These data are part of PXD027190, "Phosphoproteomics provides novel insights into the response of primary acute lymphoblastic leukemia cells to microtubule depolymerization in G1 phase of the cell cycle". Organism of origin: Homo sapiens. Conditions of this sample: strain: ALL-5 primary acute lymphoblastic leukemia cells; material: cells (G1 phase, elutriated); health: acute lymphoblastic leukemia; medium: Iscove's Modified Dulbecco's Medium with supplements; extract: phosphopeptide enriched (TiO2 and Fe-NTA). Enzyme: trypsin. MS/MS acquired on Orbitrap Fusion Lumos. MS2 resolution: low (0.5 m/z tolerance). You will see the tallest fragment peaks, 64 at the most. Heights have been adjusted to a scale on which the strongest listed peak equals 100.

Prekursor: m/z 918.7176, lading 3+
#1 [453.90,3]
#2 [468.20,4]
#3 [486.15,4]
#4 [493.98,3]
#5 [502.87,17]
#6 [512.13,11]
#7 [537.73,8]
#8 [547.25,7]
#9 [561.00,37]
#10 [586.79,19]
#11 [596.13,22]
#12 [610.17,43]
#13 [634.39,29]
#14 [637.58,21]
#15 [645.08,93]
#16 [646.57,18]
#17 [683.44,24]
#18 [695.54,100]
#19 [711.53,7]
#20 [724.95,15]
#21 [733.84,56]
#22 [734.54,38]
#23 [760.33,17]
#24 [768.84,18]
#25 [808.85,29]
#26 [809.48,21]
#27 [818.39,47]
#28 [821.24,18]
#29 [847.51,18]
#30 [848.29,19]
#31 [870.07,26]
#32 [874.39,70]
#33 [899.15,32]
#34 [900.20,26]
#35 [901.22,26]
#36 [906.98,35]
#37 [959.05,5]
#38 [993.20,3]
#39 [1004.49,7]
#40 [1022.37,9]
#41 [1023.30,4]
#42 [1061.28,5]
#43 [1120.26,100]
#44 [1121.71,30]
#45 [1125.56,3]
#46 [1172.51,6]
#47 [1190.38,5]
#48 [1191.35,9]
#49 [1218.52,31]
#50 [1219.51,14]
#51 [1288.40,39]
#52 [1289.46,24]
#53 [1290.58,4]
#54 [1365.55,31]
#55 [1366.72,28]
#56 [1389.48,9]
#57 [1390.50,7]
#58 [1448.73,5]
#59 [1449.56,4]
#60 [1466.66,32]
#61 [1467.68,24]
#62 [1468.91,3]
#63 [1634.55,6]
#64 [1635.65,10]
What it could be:
1. (tmt)-ETSSPGTDDVFTPAPSDS(ph)PS(ph)SQR	45%
2. (tmt)-ETSSPGTDDVFTPAPSDS(ph)PSS(ph)QR	35%
3. (tmt)-ETSSPGTDDVFTPAPSDSPS(ph)S(ph)QR	10%
4. (tmt)-ETSSPGTDDVFTPAPS(ph)DS(ph)PSSQR	5%
These differ only in where the modification sits.
Protein: Sodium/hydrogen exchanger 1 (SLC9A1, P19634) | Location: 768-790 | Protein's organism: Homo sapiens | Measured neutral mass: 2753.131 Da
Marked peaks under the best match: 695.54 is y12(2+) | 1120.26 is y9 | 645.08 is y11(2+) | 733.84 is b12(2+) | 818.39 is y14(2+) or b14(2+) | 1288.40 is y11 | 1466.66 is b12 | 1365.55 is b11 | 1218.52 is b10 | 634.39 is b4 | 808.85 is b14-H2O(2+) | 1366.72 is b11 isotope | 683.44 is b11(2+) | 1467.68 is b12 isotope | 1289.46 is y11 isotope | 596.13 is y10(2+) or y11-H3PO4(2+) | 768.84 is y13(2+) | 646.57 is y12-H3PO4(2+) | 821.24 is y6 | 760.33 is a6 or y13-NH3(2+) | 502.87 is b8(2+) | 724.95 is b12-H2O(2+) | 1219.51 is b10 isotope | 512.13 is y8(2+) or y9-H3PO4(2+) | 1635.65 is y14 | 1191.35 is y10 | 1389.48 is y12 | 1022.37 is y9-H3PO4 | 1004.49 is b8 | 547.25 is b3 | 1390.50 is y12 isotope | 1448.73 is b12-H2O | 1449.56 is b12-H2O isotope